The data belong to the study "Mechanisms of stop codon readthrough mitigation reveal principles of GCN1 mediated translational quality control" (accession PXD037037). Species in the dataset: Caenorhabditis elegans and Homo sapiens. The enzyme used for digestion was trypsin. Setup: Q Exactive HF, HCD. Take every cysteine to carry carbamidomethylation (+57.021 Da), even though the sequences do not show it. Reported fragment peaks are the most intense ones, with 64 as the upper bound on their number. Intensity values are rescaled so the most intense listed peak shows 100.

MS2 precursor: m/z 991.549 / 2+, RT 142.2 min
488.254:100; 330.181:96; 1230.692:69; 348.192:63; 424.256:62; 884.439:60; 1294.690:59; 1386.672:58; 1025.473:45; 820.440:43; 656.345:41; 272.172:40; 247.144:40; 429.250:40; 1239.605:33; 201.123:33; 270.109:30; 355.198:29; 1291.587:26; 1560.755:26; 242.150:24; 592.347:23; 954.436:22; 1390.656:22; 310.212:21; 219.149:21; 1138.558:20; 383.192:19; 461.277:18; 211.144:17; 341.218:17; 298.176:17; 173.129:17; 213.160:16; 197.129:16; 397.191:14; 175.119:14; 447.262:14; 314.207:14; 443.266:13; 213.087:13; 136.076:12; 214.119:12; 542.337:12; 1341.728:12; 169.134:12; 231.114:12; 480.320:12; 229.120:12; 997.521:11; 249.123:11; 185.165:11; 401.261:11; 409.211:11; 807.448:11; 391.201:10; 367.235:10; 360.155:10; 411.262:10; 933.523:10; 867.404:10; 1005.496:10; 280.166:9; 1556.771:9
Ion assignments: 219.149 a2; 247.144 b2; 280.166 internal PTV-18; 298.176 internal PTV; 310.212 internal VIP; 314.207 internal TVL; 330.181 b3-18; 341.218 internal VLQ; 348.192 b3; 391.201 y3; 397.191 internal PMPA; 411.262 internal PTVI; 424.256 y4-64; 429.250 b4-18; 447.262 b4; 461.277 internal FTVL; 488.254 y4; 542.337 b5-18; 592.347 y6-64; 656.345 y6; 820.440 y8-64; 867.404 y8-17; 884.439 y8; 933.523 y9-64; 997.521 y9; 1230.692 y12-64; 1294.690 y12
Best hit: VFTVLQPTVIPMPAPPM(+15.99)K
Match probability: 90%
Next best: VFTVLQPTVIPMPAPP(+15.99)MK [10%]
Modified residues: oxidation on M17
Molecular formula: C93H152N20O23S2
Theoretical neutral mass: 1981.0781 Da
Share of listed intensity explained: 56%
Bonds covered: 9 of 17
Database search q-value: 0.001
Measured neutral mass: 1981.083 Da
Order not fixed by the main ion series: V1-F2, L5-Q6, P7-V9, P11-M12, P13-A14, P16-K18